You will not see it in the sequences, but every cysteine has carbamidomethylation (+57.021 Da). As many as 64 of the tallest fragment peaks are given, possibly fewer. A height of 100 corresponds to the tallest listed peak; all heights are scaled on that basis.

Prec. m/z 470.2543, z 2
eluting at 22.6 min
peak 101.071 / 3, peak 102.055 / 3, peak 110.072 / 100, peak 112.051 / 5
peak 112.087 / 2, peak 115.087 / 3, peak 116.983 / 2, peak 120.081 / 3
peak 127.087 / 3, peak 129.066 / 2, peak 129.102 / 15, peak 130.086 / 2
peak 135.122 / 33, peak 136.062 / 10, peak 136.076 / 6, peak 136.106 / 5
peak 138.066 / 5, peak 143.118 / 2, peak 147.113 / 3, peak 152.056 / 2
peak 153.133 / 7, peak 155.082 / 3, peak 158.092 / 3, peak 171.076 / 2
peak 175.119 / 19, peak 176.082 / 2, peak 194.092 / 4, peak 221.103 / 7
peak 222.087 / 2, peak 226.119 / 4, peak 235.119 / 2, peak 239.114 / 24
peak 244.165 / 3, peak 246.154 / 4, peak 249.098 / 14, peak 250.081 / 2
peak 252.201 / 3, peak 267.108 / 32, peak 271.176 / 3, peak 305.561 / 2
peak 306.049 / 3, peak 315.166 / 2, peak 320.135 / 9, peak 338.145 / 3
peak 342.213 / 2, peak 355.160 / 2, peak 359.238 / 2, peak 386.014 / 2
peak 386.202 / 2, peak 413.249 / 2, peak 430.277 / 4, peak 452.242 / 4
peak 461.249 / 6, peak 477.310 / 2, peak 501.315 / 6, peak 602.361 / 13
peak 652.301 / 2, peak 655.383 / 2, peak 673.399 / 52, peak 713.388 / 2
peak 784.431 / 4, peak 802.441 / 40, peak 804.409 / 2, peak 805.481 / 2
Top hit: HEATAAALR - medium, 75%
Annotated peaks: 110.072: immonium H | 673.399: y7 | 802.441: y8 | 267.108: b2 | 239.114: a2 | 175.119: y1 | 249.098: b2-H2O | 602.361: y6 | 320.135: b3-H2O | 461.249: prec-H2O^2 | 501.315: y5 | 784.431: y8-H2O | 430.277: y4 | 158.092: y1-NH3 | 271.176: y2-NH3 | 102.055: immonium E | 338.145: b3 | 652.301: b7 | 315.166: internal ATAA | 359.238: y3 | 655.383: y7-H2O | 112.087: immonium R-NH3 | 342.213: y3-NH3 | 413.249: y4-NH3

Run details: Sample species: Mus musculus. Experimental condition: treatment: pulsed SILAC heavy lysine diet. The peptides come from proteins digested with trypsin. Dissociation method: HCD.